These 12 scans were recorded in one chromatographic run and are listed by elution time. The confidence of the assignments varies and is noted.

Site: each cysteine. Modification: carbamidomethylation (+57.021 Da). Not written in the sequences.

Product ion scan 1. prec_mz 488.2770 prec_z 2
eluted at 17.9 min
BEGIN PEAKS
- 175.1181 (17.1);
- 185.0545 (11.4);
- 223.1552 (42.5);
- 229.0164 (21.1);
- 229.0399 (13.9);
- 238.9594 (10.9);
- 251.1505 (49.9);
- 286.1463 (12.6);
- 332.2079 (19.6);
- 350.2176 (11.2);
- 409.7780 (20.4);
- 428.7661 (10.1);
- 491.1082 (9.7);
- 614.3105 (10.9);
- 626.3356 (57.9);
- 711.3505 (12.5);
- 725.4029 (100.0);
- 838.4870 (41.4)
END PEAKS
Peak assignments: {"175.12": "y1", "626.34": "y5", "725.40": "y6", "838.49": "y7", "251.15": "b2", "350.22": "b3", "332.21": "b3-H2O", "223.16": "a2"}
Proposed peptide: HLVHSVQR
Probability: 0.98
Alternatives: -
Modifications: none
Formula: C42H70N16O11
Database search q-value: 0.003

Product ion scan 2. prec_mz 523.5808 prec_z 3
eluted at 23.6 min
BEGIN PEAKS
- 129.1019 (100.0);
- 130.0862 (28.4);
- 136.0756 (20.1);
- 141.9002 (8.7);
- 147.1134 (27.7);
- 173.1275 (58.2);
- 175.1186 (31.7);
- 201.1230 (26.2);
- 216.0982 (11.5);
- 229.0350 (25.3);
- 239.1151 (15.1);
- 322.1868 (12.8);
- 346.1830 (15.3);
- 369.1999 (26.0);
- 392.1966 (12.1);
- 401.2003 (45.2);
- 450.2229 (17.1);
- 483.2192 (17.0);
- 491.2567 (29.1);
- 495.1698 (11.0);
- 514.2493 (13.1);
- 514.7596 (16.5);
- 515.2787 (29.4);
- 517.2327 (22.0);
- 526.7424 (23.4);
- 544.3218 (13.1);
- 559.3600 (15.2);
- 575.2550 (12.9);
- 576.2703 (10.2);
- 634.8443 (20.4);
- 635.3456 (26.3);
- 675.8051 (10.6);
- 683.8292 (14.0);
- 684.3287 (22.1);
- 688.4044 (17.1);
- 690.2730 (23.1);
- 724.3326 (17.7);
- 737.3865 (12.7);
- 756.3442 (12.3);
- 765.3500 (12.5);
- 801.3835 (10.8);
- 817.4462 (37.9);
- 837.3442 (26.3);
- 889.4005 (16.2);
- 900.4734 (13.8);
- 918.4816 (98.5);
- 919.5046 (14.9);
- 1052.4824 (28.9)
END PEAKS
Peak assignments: {"175.12": "y1", "346.18": "y3", "575.26": "y5", "690.27": "y6", "837.34": "y7", "483.22": "y8 2+", "1052.48": "y9", "526.74": "y9 2+", "576.27": "y10 2+", "683.83": "y12 2+", "684.33": "y12 2+ iso1"}
Proposed peptide: TTNTVSKFDNN(deam)GNR
Probability: 0.90
Alternatives: TTNTVSKFDN(deam)NGNR [0.05]
Modifications: deamidation on N11
Formula: C63H101N21O26

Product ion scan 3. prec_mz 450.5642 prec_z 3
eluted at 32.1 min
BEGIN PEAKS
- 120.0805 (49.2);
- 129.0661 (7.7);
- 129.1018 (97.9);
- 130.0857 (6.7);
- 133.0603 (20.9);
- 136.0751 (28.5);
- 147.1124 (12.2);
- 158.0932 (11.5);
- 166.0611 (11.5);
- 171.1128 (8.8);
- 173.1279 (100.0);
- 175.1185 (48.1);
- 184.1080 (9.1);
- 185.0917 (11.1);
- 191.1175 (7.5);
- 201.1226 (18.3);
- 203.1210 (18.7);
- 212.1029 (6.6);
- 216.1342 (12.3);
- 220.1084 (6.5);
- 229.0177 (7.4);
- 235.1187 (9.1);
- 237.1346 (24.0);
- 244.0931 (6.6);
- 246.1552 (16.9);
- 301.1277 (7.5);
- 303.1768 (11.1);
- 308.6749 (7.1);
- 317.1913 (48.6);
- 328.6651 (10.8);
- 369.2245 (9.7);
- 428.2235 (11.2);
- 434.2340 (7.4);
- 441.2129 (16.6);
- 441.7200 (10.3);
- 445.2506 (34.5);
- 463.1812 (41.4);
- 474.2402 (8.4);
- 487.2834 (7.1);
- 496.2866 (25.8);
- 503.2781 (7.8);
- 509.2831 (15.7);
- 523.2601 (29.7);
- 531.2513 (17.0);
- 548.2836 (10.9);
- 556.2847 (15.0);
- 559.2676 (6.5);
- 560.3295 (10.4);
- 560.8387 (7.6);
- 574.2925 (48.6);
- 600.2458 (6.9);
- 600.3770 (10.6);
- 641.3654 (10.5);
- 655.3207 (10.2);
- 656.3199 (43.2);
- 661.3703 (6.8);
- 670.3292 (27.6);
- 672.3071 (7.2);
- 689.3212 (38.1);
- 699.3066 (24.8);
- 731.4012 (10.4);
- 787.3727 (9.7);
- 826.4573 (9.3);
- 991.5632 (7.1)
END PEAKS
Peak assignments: {"175.12": "y1", "246.16": "y2", "317.19": "y3", "445.25": "y4", "574.29": "y5", "689.32": "y6", "216.13": "b2", "434.23": "b4", "548.28": "b5", "661.37": "b6", "158.09": "y1-NH3", "428.22": "y4-NH3", "556.28": "y5-H2O", "559.27": "y10-NH3 2+", "531.25": "b5-NH3", "120.08": "imm F"}
Proposed peptide: SKFANLN(deam)EQAAR
Probability: 0.99
Alternatives: -
Modifications: deamidation on N7
Formula: C57H92N18O20
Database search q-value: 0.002

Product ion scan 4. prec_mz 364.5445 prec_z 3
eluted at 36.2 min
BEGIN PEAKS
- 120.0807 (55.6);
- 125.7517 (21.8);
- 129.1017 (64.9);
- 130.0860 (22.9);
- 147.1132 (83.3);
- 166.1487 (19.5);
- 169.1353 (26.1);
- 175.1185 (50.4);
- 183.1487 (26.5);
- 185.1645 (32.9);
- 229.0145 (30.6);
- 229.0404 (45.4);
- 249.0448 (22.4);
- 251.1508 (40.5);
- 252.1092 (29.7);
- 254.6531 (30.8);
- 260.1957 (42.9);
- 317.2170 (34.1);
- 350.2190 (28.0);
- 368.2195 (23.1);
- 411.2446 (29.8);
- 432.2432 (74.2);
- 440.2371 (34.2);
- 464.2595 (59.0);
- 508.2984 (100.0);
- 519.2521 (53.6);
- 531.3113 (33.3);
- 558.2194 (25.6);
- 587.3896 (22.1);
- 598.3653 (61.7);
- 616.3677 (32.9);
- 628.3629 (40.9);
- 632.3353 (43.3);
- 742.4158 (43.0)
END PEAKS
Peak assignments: {"147.11": "y1", "260.20": "y2", "317.22": "y3", "432.24": "y4", "531.31": "y5", "628.36": "y6", "440.24": "y8 2+", "350.22": "b3", "464.26": "b4", "129.10": "y1-H2O", "130.09": "y1-NH3", "185.16": "a2"}
Proposed peptide: VIHNPVDGIK
Probability: 0.99
Alternatives: -
Modifications: none
Formula: C49H82N14O14
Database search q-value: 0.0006

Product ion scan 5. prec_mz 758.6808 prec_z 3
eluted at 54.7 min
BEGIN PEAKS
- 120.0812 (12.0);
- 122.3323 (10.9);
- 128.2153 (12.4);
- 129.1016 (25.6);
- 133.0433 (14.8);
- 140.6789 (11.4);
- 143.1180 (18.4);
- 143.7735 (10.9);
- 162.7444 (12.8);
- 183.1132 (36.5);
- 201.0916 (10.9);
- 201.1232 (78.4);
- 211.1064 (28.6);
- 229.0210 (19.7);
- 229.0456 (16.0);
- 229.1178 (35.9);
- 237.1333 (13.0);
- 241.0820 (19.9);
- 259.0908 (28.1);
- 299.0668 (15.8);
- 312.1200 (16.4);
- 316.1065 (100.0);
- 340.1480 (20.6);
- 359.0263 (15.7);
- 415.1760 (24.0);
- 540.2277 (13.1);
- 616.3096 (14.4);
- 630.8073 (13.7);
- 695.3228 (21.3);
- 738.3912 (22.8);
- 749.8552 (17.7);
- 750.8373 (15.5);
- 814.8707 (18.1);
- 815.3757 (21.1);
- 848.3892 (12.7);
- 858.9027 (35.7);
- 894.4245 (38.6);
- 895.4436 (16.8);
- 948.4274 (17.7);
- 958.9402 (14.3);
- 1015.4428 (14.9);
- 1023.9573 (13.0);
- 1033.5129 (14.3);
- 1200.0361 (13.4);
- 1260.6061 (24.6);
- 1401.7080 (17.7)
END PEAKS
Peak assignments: {"316.11": "y2", "415.18": "y3", "738.39": "y6", "1260.61": "y11", "630.81": "y11 2+", "695.32": "y12 2+", "858.90": "y15 2+", "894.42": "y16 2+", "958.94": "y17 2+", "229.12": "b2", "750.84": "y13-NH3 2+", "814.87": "y14-NH3 2+", "211.11": "b2-H2O", "340.15": "b3-H2O", "540.23": "b5-H2O", "201.12": "a2", "237.13": "int. VH", "241.08": "int. EE-H2O", "259.09": "int. EE", "133.04": "imm C(cam)", "815.38": "y14-NH3 2+ iso1"}
Proposed peptide: EVEEAAQQEGPHCAPIIVHC
Probability: 0.90
Alternatives: -
Modifications: only the fixed ones
Formula: C95H148N28O33S2
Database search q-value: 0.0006

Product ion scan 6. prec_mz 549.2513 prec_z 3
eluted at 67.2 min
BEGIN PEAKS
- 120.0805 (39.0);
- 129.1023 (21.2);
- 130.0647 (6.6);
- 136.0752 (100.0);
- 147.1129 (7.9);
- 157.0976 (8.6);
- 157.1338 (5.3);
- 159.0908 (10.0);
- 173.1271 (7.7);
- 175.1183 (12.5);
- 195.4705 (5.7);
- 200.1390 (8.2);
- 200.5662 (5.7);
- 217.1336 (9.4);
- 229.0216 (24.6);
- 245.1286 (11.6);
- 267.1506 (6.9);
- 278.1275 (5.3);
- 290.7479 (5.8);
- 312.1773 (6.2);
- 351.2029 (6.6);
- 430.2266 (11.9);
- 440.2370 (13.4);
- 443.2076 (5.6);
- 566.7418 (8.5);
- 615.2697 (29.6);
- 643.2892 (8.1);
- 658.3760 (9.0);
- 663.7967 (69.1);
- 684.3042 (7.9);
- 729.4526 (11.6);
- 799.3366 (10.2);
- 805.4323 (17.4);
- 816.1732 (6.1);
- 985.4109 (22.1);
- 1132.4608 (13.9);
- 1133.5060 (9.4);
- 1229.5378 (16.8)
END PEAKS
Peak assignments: {"175.12": "y1", "312.18": "y2", "440.24": "y3", "684.30": "y5", "799.34": "y6", "985.41": "y7", "566.74": "y8 2+", "1229.54": "y9", "615.27": "y9 2+", "663.80": "y10 2+", "157.10": "b2", "129.10": "a2", "217.13": "int. PF-CO", "245.13": "int. PF", "643.29": "int. PPFWD", "120.08": "imm F", "136.08": "imm Y", "159.09": "imm W"}
Proposed peptide: VGYPPFWDEDQHR
Probability: 0.99
Alternatives: -
Modifications: none
Formula: C76H100N20O22
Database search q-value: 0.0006

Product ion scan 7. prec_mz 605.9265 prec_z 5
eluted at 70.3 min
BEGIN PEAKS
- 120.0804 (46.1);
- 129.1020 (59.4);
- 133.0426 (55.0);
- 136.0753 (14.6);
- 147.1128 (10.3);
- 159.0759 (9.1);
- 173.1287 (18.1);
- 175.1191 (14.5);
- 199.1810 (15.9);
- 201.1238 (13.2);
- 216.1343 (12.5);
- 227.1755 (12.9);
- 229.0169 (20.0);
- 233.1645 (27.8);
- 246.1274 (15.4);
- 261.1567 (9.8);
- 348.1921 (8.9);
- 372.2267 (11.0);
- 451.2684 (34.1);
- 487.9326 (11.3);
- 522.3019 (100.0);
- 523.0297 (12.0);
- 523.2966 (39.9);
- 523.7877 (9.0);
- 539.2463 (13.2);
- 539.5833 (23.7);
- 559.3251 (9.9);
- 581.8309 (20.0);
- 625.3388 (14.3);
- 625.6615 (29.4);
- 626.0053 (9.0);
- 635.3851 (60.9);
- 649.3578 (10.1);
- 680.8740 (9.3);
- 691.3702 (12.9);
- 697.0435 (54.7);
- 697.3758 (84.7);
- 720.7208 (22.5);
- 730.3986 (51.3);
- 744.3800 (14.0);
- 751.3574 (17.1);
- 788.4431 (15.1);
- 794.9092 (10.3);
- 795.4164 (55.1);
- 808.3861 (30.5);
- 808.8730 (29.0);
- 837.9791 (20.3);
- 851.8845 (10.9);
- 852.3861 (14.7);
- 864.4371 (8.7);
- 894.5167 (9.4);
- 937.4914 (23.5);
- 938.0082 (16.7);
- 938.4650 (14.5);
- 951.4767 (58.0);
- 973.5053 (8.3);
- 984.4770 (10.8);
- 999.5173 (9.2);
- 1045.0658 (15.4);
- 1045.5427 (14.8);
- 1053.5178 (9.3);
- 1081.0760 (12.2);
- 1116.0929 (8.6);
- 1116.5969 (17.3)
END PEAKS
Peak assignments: {"175.12": "y1", "451.27": "y3", "522.30": "y4", "635.39": "y5", "795.42": "y6", "937.49": "y8", "216.13": "b2", "788.44": "b14 2+", "837.98": "b15 2+", "894.52": "b16 2+", "1045.07": "b19 2+", "697.04": "b19 3+", "720.72": "b20 3+", "1116.09": "b21 2+", "348.19": "int. IAY", "133.04": "imm C(cam)", "136.08": "imm Y", "697.38": "b19 3+ iso1", "1116.60": "b21 2+ iso1"}
Proposed peptide: SKPIHTTILNPHVHVIGEDAACIAYIR
Probability: 0.90
Alternatives: -
Modifications: only the fixed ones
Formula: C135H217N39O38S
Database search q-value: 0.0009

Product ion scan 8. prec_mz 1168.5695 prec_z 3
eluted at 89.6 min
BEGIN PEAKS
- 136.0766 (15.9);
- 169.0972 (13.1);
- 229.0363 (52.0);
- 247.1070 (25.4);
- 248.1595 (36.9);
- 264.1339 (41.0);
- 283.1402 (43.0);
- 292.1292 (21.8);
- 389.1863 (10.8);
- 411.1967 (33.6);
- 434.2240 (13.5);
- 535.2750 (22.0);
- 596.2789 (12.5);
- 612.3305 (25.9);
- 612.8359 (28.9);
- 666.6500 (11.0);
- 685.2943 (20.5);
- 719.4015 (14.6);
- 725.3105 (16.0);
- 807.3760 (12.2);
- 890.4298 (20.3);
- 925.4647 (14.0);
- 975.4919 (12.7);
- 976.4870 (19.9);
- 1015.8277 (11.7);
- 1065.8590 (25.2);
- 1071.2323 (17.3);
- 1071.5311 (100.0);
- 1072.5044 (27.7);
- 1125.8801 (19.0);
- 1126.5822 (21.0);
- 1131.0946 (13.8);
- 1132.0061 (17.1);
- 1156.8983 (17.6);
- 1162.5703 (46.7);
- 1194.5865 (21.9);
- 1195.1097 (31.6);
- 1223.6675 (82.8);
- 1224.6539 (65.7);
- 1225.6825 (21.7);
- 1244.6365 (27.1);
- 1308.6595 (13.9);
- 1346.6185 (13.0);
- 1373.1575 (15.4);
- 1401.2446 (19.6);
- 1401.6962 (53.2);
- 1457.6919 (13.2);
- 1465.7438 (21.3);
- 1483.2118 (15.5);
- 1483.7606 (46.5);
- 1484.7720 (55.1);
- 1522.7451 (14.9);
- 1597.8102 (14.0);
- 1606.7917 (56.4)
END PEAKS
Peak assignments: {"248.16": "y2", "434.22": "y4", "535.28": "y5", "719.40": "y7", "1223.67": "y13", "612.33": "y13 2+", "1483.76": "y15", "925.46": "y19 2+", "1194.59": "y23 2+", "1308.66": "y25 2+", "292.13": "b2", "389.19": "b3", "1465.74": "y15-H2O", "685.29": "b6-NH3", "1132.01": "b20-NH3 2+", "264.13": "a2", "1162.57": "p-NH3 3+", "283.14": "int. PAN", "411.20": "int. PANQ", "596.28": "int. PANQGQ", "136.08": "imm Y", "612.84": "y13 2+ iso1", "1484.77": "y15 iso1"}
Proposed peptide: QYPANQGQEVEYFVAGTHPYPPGPGVALTADTK via the M+1 peak
Probability: 0.55
Alternatives: QYPANQGQ(deam)EVEYFVAGTHPYPPGPGVALTADTK [0.15]; QYPAN(deam)QGQEVEYFVAGTHPYPPGPGVALTADTK [0.05]; another sequence or form [0.25]

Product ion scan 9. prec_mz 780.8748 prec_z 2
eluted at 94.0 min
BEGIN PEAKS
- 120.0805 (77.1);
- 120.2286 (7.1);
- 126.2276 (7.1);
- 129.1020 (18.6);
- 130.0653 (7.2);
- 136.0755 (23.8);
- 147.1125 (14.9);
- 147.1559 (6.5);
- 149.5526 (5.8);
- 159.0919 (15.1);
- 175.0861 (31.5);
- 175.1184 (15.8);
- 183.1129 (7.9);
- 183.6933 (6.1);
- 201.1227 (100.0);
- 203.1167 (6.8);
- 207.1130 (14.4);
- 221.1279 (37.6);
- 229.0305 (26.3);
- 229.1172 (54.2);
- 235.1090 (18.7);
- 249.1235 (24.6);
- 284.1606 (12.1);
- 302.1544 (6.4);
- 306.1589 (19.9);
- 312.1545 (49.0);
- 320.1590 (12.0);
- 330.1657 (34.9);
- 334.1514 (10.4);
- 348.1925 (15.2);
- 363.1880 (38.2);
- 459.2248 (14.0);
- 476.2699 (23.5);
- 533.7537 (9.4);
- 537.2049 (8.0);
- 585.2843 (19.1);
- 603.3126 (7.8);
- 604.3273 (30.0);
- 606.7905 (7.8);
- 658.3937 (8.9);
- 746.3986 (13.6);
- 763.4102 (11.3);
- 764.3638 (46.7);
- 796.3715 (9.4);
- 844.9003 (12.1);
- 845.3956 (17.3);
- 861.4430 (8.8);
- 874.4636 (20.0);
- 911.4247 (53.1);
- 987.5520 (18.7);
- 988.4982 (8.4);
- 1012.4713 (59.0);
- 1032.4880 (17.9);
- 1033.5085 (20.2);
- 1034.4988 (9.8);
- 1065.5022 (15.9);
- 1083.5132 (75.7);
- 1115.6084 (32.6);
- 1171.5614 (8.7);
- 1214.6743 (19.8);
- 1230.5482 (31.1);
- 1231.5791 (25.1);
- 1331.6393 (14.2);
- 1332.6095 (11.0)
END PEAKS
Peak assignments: {"147.11": "y1", "363.19": "y3", "476.27": "y4", "604.33": "y6", "764.36": "y7", "911.42": "y8", "1012.47": "y9", "1083.51": "y10", "1331.64": "y12", "229.12": "b2", "330.17": "b3", "129.10": "y1-H2O", "1065.50": "y10-H2O", "533.75": "y10-NH3 2+", "606.79": "y11-H2O 2+", "312.15": "b3-H2O", "459.22": "b4-H2O", "201.12": "a2", "221.13": "int. TF-CO", "249.12": "int. TF", "320.16": "int. TFA", "120.08": "imm F"}
Proposed peptide: DLTFATFCGAISEK via the M+1 peak
Probability: 0.99
Alternatives: -
Modifications: only the fixed ones
Formula: C69H106N16O23S
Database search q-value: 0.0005

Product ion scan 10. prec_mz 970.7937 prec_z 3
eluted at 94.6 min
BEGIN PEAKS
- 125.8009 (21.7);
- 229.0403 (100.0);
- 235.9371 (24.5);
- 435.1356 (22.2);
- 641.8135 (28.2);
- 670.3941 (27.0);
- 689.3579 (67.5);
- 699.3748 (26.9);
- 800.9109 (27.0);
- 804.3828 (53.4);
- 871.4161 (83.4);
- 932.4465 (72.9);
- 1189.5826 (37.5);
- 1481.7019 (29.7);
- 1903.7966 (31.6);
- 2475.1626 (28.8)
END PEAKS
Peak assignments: {"689.36": "y7", "804.38": "y8", "932.45": "y9", "1189.58": "y12", "1481.70": "y14", "871.42": "b8", "641.81": "b12 2+"}
Proposed peptide: M(ox)HPALSAFPSNIFYEGSLQN(deam)GVTAADR
Probability: 0.80
Alternatives: MHP(ox)ALSAFPSNIFYEGSLQN(deam)GVTAADR [0.05]

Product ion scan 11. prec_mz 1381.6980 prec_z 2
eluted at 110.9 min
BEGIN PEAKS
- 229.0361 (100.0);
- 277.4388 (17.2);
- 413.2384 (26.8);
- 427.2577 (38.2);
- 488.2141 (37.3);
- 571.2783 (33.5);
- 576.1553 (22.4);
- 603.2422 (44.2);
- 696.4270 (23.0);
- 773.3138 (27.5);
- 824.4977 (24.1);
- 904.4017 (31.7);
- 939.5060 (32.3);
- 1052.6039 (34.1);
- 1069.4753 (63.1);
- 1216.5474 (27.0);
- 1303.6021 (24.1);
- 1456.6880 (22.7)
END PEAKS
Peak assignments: {"1069.48": "y9", "1216.55": "y10", "427.26": "b4", "696.43": "b7", "824.50": "b8", "939.51": "b9", "1052.60": "b10", "413.24": "int. LEAV", "488.21": "int. PNFE", "603.24": "int. PNFED"}
Proposed peptide: ILEAVGLQDIAPSPAAFPNFEDSTLF
Probability: 0.90
Alternatives: -
Modifications: none
Formula: C128H192N28O40
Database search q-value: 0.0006

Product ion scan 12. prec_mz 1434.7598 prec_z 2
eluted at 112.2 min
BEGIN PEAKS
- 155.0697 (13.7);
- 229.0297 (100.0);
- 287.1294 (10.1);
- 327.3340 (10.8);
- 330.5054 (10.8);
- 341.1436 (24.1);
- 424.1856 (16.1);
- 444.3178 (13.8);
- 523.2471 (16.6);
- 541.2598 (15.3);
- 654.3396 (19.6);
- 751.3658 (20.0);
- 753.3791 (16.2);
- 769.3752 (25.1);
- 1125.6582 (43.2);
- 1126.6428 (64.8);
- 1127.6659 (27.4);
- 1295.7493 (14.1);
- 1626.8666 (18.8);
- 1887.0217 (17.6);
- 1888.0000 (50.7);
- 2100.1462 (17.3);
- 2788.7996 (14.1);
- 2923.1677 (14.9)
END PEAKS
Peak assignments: {"444.32": "y4", "1126.64": "y10", "1626.87": "y15", "1888.00": "y18", "2100.15": "y20", "769.38": "b8", "751.37": "b8-H2O", "341.14": "int. PDGA", "541.26": "int. PDGATV"}
Proposed peptide: DIPDGATVLVGGFGLCGIPEN(deam)LIDALLK
Probability: 0.30
Alternatives: another sequence or form [0.70]

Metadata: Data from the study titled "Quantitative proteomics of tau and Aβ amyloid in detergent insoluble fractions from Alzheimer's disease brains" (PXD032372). The sample under study is from Homo sapiens. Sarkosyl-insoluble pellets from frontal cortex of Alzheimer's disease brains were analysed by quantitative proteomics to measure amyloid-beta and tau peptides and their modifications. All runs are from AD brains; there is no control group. Sample conditions: material: frontal cortex; clinical group: Alzheimer's disease. Enzymatic digestion was performed using trypsin. Mass spectrometer: Orbitrap Eclipse. Fragmentation method: HCD.